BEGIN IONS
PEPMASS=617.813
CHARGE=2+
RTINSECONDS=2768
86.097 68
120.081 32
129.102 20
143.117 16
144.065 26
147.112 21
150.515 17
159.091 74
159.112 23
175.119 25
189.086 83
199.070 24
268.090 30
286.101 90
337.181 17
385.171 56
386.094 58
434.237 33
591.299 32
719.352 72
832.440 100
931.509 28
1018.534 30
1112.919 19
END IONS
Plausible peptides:
- DTSVIQDLSEK (0.99)
Mods: none | Theoretical neutral mass: 1233.6089 Da | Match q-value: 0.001 | From protein: Pre-mRNA-splicing helicase BRR2 (BRR2, P32639) | Taxon: Saccharomyces cerevisiae | Residues whose order the peaks leave open: D1-T2, D7-E10
Ions assigned:
- 86.097: immonium L/I
- 129.102: y1-H2O
- 147.112: y1
- 189.086: a2
- 199.070: b2-H2O
- 286.101: b3-H2O
- 385.171: b4-H2O
- 591.299: y5
- 719.352: y6
- 832.440: y7
- 931.509: y8
- 1018.534: y9

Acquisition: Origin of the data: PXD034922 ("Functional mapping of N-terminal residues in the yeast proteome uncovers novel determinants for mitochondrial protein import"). Species: Saccharomyces cerevisiae. Experimental condition: strain: BY4741; material: cells; genotype: NAT3-protein A tagged; treatment: bait Nat3p (NatB); extract: IgG affinity purification of translating ribosomes (sel-TRAP). The proteins had been digested by trypsin. Instrument: Q Exactive (fragmentation by HCD).